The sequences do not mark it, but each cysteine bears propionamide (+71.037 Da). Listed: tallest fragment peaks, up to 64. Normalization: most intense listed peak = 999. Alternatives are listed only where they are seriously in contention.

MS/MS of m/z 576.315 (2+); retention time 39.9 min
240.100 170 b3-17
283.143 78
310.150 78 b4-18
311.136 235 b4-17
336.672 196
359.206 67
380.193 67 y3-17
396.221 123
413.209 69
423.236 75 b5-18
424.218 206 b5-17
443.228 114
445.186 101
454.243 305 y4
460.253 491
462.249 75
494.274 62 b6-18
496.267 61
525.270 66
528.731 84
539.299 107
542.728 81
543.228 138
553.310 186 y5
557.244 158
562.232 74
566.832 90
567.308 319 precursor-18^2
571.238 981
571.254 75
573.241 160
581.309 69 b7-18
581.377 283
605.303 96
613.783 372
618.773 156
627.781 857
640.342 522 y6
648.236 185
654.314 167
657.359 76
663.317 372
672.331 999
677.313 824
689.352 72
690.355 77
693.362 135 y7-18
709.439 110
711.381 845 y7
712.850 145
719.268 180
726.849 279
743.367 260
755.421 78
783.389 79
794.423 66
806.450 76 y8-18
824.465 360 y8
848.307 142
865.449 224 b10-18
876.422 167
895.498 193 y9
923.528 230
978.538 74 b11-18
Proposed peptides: {"QGAALASVGQLH": "near certain, 99%"}
Modifications: none
Calculated mass: 1150.6095 Da
Share of listed intensity explained: 30%
Bonds covered: 6 of 11
Neutral mass: 1150.615 Da
Cleavage: one end was not made by the enzyme
Stretches of unproven order: Q1-A3, G9-H12

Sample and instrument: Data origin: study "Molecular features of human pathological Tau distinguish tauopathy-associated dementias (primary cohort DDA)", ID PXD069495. Organism(s): Homo sapiens. Digestion enzyme: trypsin. Measured on timsTOF Pro.